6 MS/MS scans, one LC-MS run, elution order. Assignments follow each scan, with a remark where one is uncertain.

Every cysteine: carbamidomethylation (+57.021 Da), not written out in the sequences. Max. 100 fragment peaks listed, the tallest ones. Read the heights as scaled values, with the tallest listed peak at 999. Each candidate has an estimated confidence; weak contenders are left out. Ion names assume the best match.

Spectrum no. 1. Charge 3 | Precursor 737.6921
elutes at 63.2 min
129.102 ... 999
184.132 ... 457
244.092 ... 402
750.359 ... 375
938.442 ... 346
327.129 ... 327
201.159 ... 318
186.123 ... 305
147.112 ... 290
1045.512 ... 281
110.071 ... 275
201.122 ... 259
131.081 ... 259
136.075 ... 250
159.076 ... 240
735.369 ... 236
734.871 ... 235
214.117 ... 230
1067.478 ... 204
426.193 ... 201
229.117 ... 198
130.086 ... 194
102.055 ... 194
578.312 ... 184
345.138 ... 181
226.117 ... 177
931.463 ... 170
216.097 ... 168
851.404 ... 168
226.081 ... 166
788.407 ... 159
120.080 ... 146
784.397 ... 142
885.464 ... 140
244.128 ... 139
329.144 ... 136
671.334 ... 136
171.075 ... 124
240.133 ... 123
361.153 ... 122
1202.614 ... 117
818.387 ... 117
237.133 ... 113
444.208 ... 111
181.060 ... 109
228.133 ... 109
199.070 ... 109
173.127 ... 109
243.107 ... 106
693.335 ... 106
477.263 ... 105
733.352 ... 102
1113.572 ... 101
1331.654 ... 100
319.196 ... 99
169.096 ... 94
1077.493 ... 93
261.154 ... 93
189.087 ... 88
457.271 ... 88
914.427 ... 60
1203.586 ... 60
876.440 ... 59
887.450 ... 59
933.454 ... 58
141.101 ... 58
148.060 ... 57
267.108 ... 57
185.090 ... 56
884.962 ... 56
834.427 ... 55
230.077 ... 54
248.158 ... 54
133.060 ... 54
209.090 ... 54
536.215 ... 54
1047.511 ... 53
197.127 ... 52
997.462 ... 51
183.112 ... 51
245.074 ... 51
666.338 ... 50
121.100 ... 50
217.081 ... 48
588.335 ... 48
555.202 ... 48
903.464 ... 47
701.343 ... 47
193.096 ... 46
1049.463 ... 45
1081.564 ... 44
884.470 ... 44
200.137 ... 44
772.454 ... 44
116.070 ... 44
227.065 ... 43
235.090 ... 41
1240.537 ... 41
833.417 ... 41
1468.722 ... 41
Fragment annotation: 147.112 (y1 +K), 248.158 (y2 +T), 319.196 (y3 +A), 477.263 (y5 +SA), 578.312 (y6 +T), 693.335 (y7 +D), 750.359 (y8 +G), 851.404 (y9 +T), 938.442 (y10 +S), 1067.478 (y11 +E), 159.076 (b2 +SA), 818.387 (b8), 931.463 (b9 +L), 1045.512 (b10 +N), 129.102 (y1-H2O), 130.086 (y1-NH3), 116.070 (y2-NH3²⁺), 1049.463 (y11-H2O), 329.144 (b4-H2O), 131.081 (a2), 226.117 (int AAT-H2O), 244.128 (int AAT), 102.055 (Imm-E)
Proposed peptide: SASTLDKDLNVESTGDTSAATK
Conf.: almost certain, 99%
Calculated mass: 2210.0550 Da
Precursor error: -0.2 ppm
Matched intensity: 36%
Bonds covered: 14 of 21
Neutral mass: 2210.054 Da
Termini: one end was not made by the enzyme
Residues the ladder does not order: S1-A2, S3-D8, S18-A19

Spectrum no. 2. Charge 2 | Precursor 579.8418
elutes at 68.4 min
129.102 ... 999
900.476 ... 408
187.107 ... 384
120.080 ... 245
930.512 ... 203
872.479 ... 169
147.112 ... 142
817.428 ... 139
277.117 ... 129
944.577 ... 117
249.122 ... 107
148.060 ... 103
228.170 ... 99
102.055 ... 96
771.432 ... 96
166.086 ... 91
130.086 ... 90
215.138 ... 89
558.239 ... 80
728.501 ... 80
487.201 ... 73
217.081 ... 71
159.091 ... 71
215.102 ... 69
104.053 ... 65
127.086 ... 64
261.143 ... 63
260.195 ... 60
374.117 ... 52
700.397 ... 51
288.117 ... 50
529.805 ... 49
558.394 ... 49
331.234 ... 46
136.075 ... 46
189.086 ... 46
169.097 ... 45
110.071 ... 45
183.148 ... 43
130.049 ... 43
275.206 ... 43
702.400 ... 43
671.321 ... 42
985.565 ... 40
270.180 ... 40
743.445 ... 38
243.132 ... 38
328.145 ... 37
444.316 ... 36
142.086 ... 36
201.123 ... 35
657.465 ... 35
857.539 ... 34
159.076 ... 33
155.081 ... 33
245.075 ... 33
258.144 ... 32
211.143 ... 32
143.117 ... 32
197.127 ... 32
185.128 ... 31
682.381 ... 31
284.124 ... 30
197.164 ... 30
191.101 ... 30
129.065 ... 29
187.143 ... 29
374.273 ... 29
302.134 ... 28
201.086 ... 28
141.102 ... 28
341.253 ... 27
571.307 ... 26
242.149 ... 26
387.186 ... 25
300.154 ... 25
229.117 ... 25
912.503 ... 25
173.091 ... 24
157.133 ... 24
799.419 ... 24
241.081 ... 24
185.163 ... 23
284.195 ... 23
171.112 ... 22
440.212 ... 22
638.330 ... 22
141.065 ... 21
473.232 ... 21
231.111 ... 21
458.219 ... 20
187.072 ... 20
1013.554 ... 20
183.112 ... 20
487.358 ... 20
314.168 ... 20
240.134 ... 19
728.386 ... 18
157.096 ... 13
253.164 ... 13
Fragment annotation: 147.112 (y1 +K), 275.206 (y2 +K), 374.273 (y3 +V), 487.358 (y4 +L), 558.394 (y5 +A), 657.465 (y6 +V), 728.501 (y7 +A), 857.539 (y8 +E), 944.577 (y9 +S), 215.102 (b2 +DV), 302.134 (b3 +S), 129.102 (y1-H2O), 130.086 (y1-NH3), 284.124 (b3-H2O), 187.107 (a2), 102.055 (Imm-E)
Proposed peptide: DVSEAVALVKK
Conf.: almost certain, 98%
Calculated mass: 1157.6656 Da
Precursor error: +3.0 ppm
Matched intensity: 34%
Bonds covered: 9 of 10
Neutral mass: 1157.669 Da
Termini: one end was not made by the enzyme
Residues the ladder does not order: D1-V2

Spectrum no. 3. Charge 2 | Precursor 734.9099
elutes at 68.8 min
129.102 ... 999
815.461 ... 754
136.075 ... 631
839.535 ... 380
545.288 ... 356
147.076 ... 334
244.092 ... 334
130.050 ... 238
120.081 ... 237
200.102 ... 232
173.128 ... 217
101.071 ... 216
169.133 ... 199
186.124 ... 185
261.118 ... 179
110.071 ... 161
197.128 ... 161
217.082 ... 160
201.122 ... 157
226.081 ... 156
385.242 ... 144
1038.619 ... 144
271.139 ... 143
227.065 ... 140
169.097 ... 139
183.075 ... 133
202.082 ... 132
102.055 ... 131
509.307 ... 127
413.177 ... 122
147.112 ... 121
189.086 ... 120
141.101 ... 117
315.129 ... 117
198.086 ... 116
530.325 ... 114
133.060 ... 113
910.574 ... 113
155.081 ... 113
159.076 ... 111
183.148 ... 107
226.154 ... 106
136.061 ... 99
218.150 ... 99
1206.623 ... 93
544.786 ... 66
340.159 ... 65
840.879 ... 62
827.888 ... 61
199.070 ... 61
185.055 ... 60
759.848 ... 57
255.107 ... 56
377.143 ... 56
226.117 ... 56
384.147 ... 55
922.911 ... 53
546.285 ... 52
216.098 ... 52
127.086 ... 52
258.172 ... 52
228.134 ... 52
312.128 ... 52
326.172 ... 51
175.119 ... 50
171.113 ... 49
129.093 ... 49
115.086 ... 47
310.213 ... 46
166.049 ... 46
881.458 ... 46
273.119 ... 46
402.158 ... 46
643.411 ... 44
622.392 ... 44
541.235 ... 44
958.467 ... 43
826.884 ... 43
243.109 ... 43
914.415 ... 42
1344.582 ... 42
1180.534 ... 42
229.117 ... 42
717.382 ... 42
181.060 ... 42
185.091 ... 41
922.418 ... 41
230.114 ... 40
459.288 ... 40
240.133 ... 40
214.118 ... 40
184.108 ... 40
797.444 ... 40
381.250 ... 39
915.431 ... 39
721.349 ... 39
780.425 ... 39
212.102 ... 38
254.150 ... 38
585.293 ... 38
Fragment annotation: 147.112 (y1 +K), 218.150 (y2 +A), 459.288 (y4 +QI), 530.325 (y5 +A), 643.411 (y6 +I), 839.535 (y8 +PV), 910.574 (y9 +A), 1038.619 (y11 +GA), 273.119 (b4), 129.102 (y1-H2O), 201.122 (y2-NH3), 255.107 (b4-H2O), 312.128 (b5-H2O), 413.177 (b6-H2O), 541.235 (b8-H2O), 101.071 (Imm-Q)
Proposed peptide: GGGTGTGAAPVIAQIAK
Conf.: highly likely, 90%
Calculated mass: 1467.8045 Da
Precursor error: +0.5 ppm
Matched intensity: 23%
Bonds covered: 9 of 16
Neutral mass: 1467.805 Da
Termini: one end was not made by the enzyme
Residues the ladder does not order: G1-T4, G5-T6, G7-A8, P10-V11, Q14-I15

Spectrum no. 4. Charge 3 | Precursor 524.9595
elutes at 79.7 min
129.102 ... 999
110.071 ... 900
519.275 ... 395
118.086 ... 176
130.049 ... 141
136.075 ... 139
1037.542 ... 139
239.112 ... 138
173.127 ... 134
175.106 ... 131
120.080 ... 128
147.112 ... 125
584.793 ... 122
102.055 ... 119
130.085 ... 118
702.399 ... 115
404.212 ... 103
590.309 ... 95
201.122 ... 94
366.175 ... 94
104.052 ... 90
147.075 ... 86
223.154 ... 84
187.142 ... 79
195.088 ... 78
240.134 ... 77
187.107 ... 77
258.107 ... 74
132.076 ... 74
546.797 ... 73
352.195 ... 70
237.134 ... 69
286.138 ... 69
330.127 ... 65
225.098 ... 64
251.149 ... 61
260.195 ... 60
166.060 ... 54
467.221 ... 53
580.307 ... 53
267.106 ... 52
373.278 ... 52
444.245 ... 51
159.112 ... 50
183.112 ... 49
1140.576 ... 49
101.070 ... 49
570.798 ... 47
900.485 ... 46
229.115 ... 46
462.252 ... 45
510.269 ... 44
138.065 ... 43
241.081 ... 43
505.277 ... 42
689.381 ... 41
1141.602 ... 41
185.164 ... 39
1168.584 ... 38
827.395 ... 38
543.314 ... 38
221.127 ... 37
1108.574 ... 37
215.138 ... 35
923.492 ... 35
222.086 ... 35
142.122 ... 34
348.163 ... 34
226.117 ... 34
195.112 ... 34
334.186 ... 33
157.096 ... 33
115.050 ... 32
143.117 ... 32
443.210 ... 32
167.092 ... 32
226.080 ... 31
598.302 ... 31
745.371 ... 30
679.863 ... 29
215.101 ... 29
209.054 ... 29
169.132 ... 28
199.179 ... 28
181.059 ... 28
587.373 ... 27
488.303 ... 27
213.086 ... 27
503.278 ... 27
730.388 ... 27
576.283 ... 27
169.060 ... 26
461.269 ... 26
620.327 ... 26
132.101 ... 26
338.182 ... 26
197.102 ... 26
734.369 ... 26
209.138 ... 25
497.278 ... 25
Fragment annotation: 147.112 (y1 +K), 260.195 (y2 +L), 373.278 (y3 +L), 187.142 (y3²⁺), 488.303 (y4 +D), 587.373 (y5 +V), 702.399 (y6 +D), 497.278 (y8²⁺ +YK), 1108.574 (y9 +D), 679.863 (y11²⁺ +HI), 730.388 (y12²⁺ +T), 215.138 (b2 +IT), 352.195 (b3 +H), 580.307 (b5 +ID), 129.102 (y1-H2O), 130.085 (y1-NH3), 334.186 (b3-H2O), 519.275 (precursor-NH3³⁺), 330.127 (int DVD), 366.175 (int HID), 443.210 (int DVDL), 467.221 (int THID), 110.071 (Imm-H), 136.075 (Imm-Y)
Proposed peptide: ITHIDYKDVDLLK
Conf.: almost certain, 99%
Calculated mass: 1571.8559 Da
Precursor error: +0.5 ppm
Matched intensity: 45%
Bonds covered: 11 of 12
Neutral mass: 1571.857 Da
Termini: one end was not made by the enzyme
Residues the ladder does not order: Y6-K7

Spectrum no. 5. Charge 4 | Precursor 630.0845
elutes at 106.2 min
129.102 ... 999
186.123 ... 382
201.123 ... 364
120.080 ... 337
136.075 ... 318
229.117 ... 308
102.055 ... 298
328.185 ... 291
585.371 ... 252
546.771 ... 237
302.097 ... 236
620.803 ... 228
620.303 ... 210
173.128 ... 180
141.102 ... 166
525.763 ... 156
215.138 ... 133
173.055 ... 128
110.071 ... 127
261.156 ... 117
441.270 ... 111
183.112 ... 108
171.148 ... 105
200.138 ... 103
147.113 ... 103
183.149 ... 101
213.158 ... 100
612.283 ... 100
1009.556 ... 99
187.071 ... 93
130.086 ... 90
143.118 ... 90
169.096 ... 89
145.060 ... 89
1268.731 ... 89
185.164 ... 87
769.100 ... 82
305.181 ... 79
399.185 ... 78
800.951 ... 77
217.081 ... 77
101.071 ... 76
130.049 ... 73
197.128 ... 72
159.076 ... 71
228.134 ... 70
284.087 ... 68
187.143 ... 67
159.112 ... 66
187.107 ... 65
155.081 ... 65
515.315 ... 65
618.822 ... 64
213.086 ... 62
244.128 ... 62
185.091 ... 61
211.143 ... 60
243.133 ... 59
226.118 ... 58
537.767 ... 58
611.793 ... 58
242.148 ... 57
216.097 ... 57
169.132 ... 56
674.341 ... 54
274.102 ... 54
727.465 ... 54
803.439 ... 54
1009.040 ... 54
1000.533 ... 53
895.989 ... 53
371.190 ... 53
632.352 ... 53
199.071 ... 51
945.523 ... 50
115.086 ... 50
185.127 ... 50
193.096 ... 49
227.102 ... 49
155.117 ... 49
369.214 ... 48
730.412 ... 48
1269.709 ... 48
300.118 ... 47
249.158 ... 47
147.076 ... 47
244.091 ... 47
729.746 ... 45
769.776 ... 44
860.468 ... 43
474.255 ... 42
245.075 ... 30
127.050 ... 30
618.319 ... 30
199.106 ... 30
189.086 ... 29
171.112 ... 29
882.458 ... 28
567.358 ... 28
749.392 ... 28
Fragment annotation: 147.113 (y1 +K), 261.156 (y2 +N), 730.412 (y6), 1268.731 (y11), 800.951 (y14²⁺ +GFK), 1009.040 (y18²⁺), 173.055 (b2 +DG), 302.097 (b3 +E), 129.102 (y1-H2O), 130.086 (y1-NH3), 244.128 (y2-NH3), 1000.533 (y18-NH3²⁺), 284.087 (b3-H2O), 145.060 (a2), 274.102 (a3), 101.071 (Imm-Q), 102.055 (Imm-E), 120.080 (Imm-F)
Proposed peptide: DGEVVETSVGFKPKEALQELVNK via the M+1 peak
Conf.: highly likely, 85%
Calculated mass: 2515.3170 Da
Matched intensity: 28%
Bonds covered: 8 of 22
Neutral mass: 2516.309 Da (M+1 peak)
Residues the ladder does not order: D1-G2, E6-V9, G10-K12, P13-L17, Q18-V21

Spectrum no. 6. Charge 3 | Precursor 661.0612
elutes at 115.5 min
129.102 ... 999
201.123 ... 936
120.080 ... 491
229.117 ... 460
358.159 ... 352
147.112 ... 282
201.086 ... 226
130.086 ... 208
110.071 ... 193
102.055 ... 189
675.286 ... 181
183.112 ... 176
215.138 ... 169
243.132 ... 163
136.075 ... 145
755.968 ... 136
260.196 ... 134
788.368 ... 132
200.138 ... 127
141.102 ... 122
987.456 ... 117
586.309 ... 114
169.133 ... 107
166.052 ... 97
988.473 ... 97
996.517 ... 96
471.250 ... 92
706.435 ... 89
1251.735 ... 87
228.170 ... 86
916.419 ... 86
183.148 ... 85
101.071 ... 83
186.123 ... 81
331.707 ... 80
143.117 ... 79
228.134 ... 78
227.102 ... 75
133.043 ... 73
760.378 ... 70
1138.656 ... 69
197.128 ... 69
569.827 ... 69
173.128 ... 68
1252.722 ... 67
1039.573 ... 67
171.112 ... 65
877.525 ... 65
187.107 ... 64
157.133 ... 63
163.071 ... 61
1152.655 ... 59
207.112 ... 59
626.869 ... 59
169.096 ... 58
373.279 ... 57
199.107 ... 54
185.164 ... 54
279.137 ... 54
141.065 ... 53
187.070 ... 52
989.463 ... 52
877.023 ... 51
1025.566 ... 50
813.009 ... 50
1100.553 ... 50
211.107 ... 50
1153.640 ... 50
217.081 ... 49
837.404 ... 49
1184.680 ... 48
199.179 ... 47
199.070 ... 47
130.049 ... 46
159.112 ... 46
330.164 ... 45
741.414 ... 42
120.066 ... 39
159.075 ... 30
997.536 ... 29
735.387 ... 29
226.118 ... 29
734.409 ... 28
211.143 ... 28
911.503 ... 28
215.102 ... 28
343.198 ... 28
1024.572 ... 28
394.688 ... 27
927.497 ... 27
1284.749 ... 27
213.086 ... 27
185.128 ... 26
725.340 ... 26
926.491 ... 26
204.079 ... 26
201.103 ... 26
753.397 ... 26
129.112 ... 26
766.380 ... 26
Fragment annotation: no assignments
Proposed peptide: no reliable match
Neutral mass: 1980.162 Da

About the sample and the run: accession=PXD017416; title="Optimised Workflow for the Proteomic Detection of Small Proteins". The sample is from Bacillus subtilis subsp. subtilis str. 168. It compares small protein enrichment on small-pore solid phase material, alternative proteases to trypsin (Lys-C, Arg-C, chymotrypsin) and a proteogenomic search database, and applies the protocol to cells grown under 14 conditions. The sample: strain: 168 trp+; material: cells (intracellular proteins); extract: Lys-C digest; method: Q Exactive, HCD. The proteins were cleaved with trypsin. The method of fragmentation was HCD.